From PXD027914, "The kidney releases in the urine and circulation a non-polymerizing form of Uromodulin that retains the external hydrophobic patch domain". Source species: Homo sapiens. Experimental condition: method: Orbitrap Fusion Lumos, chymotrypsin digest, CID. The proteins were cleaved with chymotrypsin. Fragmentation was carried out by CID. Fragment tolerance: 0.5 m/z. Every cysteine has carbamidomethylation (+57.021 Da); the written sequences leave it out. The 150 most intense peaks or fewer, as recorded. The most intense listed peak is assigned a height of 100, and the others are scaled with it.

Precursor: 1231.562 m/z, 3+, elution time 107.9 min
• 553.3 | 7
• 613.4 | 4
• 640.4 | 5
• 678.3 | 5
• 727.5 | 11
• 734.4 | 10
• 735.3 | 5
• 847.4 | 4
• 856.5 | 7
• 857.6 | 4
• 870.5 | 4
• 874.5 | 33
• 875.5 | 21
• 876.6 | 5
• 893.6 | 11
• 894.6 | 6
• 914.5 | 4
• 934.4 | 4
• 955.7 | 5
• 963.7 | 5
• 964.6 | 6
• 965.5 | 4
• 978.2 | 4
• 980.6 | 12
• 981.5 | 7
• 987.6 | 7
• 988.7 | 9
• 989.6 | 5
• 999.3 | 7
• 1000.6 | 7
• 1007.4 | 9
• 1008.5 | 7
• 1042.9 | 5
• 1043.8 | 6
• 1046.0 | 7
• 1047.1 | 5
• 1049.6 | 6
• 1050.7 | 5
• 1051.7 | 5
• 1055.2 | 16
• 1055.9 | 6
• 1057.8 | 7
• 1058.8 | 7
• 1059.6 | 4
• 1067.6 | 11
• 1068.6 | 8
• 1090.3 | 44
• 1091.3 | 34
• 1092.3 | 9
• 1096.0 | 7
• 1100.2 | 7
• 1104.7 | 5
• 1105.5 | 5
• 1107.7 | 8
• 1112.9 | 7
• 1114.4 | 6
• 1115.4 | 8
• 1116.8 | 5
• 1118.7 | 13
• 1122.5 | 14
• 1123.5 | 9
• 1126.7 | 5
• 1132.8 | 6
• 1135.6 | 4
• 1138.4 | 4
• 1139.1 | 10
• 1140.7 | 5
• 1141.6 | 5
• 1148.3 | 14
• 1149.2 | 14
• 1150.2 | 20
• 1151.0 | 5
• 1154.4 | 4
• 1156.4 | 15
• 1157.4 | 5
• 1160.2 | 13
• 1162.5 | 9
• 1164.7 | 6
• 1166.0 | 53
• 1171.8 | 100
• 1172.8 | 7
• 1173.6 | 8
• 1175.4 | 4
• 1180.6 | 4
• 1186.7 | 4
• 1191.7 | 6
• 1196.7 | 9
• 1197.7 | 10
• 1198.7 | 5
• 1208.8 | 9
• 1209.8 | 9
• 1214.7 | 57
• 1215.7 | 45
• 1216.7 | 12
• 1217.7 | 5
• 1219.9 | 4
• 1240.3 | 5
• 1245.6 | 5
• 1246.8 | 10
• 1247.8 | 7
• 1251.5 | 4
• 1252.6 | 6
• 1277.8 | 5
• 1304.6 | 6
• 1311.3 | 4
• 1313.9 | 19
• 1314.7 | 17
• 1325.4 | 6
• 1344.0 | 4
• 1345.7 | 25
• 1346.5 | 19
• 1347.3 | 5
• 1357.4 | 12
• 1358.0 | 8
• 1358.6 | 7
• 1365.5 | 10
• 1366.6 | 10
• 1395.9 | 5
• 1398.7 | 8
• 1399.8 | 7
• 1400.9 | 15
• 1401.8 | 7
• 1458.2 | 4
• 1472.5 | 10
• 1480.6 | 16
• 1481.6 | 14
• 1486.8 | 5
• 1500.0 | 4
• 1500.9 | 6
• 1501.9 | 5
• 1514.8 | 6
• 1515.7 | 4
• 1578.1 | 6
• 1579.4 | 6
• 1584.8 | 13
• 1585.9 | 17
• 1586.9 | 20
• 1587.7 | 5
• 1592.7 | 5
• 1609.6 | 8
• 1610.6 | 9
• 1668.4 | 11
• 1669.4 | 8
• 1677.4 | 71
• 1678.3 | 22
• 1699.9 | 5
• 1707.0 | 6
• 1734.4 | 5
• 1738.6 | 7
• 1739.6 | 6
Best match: NLLPVKDLSSFPSSVNQQEEDNEDCISHDNVY
Confidence: 0.99
Modified residues: only the fixed ones; Intensity explained: 28%; Bonds covered: 15 of 31; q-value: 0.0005; Residues whose order the peaks leave open: N1-L8, P12-S13, S14-V15, N16-Q18, S27-Y32
Matched peaks:
734.4,y6
847.4,y7
1007.4,y8
1122.5,y9
1251.5,y10
1365.5,y11
1480.6,y12
1609.6,y13
1738.6,y14
1055.2,y17++
1148.3,y19++
1313.9,y22++
1357.4,y23++
1400.9,y24++
893.6,b8
980.6,b9
1067.6,b10
1214.7,b11
1398.7,b13
1584.8,b15
1139.1,y19-H2O++
1196.7,b11-H2O
1197.7,b11-NH3
735.3,y6 iso1
894.6,b8 iso1
981.5,b9 iso1
1008.5,y8 iso1
1068.6,b10 iso1
1123.5,y9 iso1
1198.7,b11-NH3 iso1
1215.7,b11 iso1
1366.6,y11 iso1
1399.8,b13 iso1
1481.6,y12 iso1
1610.6,y13 iso1
1739.6,y14 iso1